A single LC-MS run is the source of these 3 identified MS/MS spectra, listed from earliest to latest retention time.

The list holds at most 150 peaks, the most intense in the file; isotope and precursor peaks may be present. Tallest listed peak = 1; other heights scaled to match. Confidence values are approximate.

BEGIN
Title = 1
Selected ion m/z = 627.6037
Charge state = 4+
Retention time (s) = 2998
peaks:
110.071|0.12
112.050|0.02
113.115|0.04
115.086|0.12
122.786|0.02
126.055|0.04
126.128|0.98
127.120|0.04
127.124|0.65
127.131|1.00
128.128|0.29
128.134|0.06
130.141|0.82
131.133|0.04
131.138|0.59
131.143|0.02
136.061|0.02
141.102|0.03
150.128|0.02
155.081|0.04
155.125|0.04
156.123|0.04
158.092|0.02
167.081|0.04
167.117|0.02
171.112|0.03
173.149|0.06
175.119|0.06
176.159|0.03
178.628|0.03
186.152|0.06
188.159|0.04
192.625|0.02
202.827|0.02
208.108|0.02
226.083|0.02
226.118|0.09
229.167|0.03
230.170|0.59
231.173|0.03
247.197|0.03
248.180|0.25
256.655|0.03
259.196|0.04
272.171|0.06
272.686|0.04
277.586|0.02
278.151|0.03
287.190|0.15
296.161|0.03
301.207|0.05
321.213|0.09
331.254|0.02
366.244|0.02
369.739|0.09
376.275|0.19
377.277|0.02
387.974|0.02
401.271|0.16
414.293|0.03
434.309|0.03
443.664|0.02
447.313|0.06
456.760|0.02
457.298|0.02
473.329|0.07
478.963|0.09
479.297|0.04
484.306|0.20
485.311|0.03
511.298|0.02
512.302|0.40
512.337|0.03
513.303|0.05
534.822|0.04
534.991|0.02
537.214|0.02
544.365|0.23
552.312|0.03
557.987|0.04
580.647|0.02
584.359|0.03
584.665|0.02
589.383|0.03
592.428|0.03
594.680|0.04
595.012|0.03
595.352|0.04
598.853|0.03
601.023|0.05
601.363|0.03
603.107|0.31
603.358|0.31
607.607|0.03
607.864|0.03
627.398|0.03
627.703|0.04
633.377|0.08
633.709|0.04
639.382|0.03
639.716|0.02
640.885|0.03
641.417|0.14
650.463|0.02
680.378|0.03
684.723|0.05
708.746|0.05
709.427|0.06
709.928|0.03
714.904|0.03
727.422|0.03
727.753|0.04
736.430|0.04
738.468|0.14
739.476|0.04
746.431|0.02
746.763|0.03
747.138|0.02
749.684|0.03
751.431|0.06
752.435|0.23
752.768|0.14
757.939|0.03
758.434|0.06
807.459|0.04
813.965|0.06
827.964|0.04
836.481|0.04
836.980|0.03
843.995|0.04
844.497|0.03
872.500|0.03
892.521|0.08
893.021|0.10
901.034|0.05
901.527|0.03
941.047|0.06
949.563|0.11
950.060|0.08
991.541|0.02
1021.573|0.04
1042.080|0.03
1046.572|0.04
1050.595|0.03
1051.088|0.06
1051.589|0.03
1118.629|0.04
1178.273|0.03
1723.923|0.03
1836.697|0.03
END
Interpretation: [+229.1629]-GPQPPTVS[+79.9663]PIRSSRPPPAK[+229.1629]
Certainty: 90%
Other contenders: -
Precursor mass error: +1.2 ppm
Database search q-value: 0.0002
Taxon: Homo sapiens
Labelled peaks: 126.128 [tag reporter] | 127.120 [tag reporter] | 127.124 [tag reporter] | 127.131 [tag reporter] | 128.128 [tag reporter] | 128.134 [tag reporter] | 130.141 [tag reporter] | 131.133 [tag reporter] | 131.138 [tag reporter] | 131.143 [tag reporter] | 230.170 [cleaved tag] | 231.173 [cleaved tag isotope] | 259.196 [a1+] | 272.686 [y3++] | 278.151 [internal PPT-H2O] | 287.190 [b1+] | 296.161 [internal PPT] | 321.213 [y4++] | 369.739 [y5++] | 376.275 [y1+] | 377.277 [y1+ isotope] | 447.313 [y2+] | 478.963 [y11+++] | 479.297 [y11+++ isotope] | 484.306 [a3+] | 485.311 [a3+ isotope] | 512.302 [b3+] | 513.303 [b3+ isotope] | 534.822 [y8++] | 544.365 [y3+] | 603.107 [prec-H3PO4++++] | 603.358 [prec-H3PO4++++ isotope] | 641.417 [y4+] | 709.427 [y11-NH3++] | 709.928 [y11-NH3++ isotope] | 714.904 [b12-H3PO4++] | 738.468 [y5+] | 739.476 [y5+ isotope] | 758.434 [b13-H3PO4++] | 807.459 [b6+] | 836.481 [b14-H3PO4++] | 836.980 [b14-H3PO4++ isotope] | 901.034 [y15-H3PO4++] | 949.563 [y16-H3PO4++] | 950.060 [y16-H3PO4++ isotope]

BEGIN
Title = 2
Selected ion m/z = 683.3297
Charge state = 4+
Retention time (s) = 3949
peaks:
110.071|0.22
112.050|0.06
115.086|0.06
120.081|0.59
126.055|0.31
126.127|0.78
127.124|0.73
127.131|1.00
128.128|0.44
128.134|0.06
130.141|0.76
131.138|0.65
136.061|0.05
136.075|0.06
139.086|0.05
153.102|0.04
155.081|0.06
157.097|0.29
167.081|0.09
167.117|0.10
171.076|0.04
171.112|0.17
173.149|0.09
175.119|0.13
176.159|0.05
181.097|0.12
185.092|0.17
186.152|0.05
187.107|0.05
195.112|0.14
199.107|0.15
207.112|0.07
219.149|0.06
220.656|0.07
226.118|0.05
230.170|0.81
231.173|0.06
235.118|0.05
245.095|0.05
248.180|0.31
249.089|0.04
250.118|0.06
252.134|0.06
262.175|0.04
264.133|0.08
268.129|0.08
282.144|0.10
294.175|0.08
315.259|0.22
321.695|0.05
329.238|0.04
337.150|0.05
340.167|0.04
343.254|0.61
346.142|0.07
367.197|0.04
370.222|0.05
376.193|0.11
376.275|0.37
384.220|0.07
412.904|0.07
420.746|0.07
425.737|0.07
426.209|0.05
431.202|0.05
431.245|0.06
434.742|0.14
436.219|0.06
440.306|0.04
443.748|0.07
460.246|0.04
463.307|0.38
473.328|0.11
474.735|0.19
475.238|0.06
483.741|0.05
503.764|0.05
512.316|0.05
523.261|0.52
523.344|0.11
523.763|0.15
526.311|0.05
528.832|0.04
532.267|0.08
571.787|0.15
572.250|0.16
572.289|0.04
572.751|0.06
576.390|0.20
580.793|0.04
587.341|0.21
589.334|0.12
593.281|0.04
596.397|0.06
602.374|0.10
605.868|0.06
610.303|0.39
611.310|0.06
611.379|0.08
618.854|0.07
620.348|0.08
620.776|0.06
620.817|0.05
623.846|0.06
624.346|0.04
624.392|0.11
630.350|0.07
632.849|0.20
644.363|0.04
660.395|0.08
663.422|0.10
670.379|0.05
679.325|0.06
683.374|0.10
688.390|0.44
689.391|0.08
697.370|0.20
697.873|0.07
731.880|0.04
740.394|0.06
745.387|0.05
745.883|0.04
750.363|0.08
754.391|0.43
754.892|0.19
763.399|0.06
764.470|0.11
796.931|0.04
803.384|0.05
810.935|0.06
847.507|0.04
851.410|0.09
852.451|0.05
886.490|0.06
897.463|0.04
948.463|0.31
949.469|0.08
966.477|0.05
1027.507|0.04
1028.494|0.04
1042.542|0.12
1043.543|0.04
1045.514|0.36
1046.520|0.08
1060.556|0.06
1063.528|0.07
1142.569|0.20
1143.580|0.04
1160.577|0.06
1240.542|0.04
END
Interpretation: [+229.1629]-IPM[+15.9949]TPTSSFVSPPPPTAS[+79.9663]PHSNR
Certainty: 90%
Other contenders: -
Precursor mass error: -7.0 ppm
Taxon: Homo sapiens
Labelled peaks: 110.071 [immonium H] | 120.081 [immonium F] | 126.127 [tag reporter] | 127.124 [tag reporter] | 127.131 [tag reporter] | 128.128 [tag reporter] | 128.134 [tag reporter] | 130.141 [tag reporter] | 131.138 [tag reporter] | 175.119 [y1+] | 230.170 [cleaved tag] | 231.173 [cleaved tag isotope] | 264.133 [internal SPP-H2O] | 282.144 [internal SPP] | 315.259 [a1+] | 340.167 [y6-H3PO4++] | 343.254 [b1+] | 346.142 [internal PM[+15.9949]T] | 367.197 [internal PPTA] | 376.193 [y3+] | 426.209 [y8-H3PO4++] | 440.306 [b2+] | 474.735 [y9-H3PO4++] | 475.238 [y9-H3PO4++ isotope] | 523.261 [y10-H3PO4++] | 523.344 [b3-CH4SO+] | 523.763 [y10-H3PO4++ isotope] | 571.787 [y11-H3PO4++] | 572.250 [y10++] | 572.289 [y11-H3PO4++ isotope] | 572.751 [y10++ isotope] | 587.341 [b3+] | 593.281 [y5-NH3+] | 610.303 [y5+] | 611.310 [y5+ isotope] | 620.776 [y11++] | 624.392 [b4-CH4SO+] | 660.395 [a4+] | 670.379 [b4-H2O+] | 679.325 [y6-H3PO4+] | 688.390 [b4+] | 689.391 [b4+ isotope] | 750.363 [y7-H3PO4+] | 851.410 [y8-H3PO4+] | 886.490 [b6+] | 948.463 [y9-H3PO4+] | 949.469 [y9-H3PO4+ isotope] | 1042.542 [b8-H2O+] | 1043.543 [b8-H2O+ isotope] | 1045.514 [y10-H3PO4+] | 1046.520 [y10-H3PO4+ isotope] | 1060.556 [b8+] | 1142.569 [y11-H3PO4+] | 1143.580 [y11-H3PO4+ isotope] | 1240.542 [y11+]

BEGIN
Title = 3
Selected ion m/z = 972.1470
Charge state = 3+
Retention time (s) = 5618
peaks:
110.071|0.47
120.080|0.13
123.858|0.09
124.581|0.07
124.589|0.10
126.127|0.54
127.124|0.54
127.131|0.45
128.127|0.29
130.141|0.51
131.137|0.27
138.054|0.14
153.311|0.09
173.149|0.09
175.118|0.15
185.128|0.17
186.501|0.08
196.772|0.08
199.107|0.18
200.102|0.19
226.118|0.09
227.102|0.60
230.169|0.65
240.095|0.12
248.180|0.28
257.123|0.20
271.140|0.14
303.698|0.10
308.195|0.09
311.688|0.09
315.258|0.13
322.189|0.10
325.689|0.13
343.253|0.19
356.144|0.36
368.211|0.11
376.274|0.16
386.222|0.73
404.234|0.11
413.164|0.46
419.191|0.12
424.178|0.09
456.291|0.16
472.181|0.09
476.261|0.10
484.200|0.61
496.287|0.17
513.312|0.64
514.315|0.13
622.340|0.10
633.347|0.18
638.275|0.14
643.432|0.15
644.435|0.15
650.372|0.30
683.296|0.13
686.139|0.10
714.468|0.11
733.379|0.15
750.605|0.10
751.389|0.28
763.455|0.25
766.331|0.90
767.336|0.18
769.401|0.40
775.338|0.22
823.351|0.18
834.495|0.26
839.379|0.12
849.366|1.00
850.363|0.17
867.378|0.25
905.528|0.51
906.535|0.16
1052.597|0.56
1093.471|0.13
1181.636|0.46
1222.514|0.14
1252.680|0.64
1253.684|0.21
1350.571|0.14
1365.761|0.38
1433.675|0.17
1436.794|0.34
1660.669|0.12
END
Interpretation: [+229.1629]-SS[+79.9663]PGQTPEEGAQALAEFAALHGPALR
Certainty: 85%
Other contenders: [+229.1629]-S[+79.9663]SPGQTPEEGAQALAEFAALHGPALR (15%)
The fragments leave the site open.
Precursor mass error: -1.1 ppm
Taxon: Homo sapiens
Labelled peaks under the best match: 110.071 [immonium H] | 120.080 [immonium F] | 126.127 [tag reporter] | 127.124 [tag reporter] | 127.131 [tag reporter] | 128.127 [tag reporter] | 130.141 [tag reporter] | 131.137 [tag reporter] | 175.118 [y1+] | 185.128 [internal AL] | 199.107 [internal TP] | 200.102 [internal AQ] | 226.118 [internal GPA] | 227.102 [internal PE] | 230.169 [cleaved tag] | 257.123 [internal GAQ] | 271.140 [internal AQA] | 322.189 [internal ALH] | 325.689 [y6++] | 356.144 [internal PEE] | 386.222 [b2-H3PO4+] | 413.164 [internal PEEG] | 419.191 [internal AEFA] | 456.291 [y4+] | 484.200 [b2+] | 496.287 [y5-NH3+] | 513.312 [y5+] | 514.315 [y5+ isotope] | 633.347 [y6-NH3+] | 638.275 [b4+] | 650.372 [y6+] | 763.455 [y7+] | 766.331 [b5+] | 767.336 [b5+ isotope] | 769.401 [b6-H3PO4+] | 834.495 [y8+] | 839.379 [a6+] | 849.366 [b6-H2O+] | 850.363 [b6-H2O+ isotope] | 867.378 [b6+] | 905.528 [y9+] | 906.535 [y9+ isotope] | 1052.597 [y10+] | 1093.471 [b8+] | 1181.636 [y11+] | 1222.514 [b9+] | 1252.680 [y12+] | 1253.684 [y12+ isotope] | 1350.571 [b11+] | 1365.761 [y13+] | 1436.794 [y14+]

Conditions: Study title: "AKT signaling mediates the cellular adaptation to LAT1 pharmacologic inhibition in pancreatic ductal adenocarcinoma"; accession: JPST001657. organism=Homo sapiens. The proteins underwent trypsin digestion. Which instrument? Q Exactive.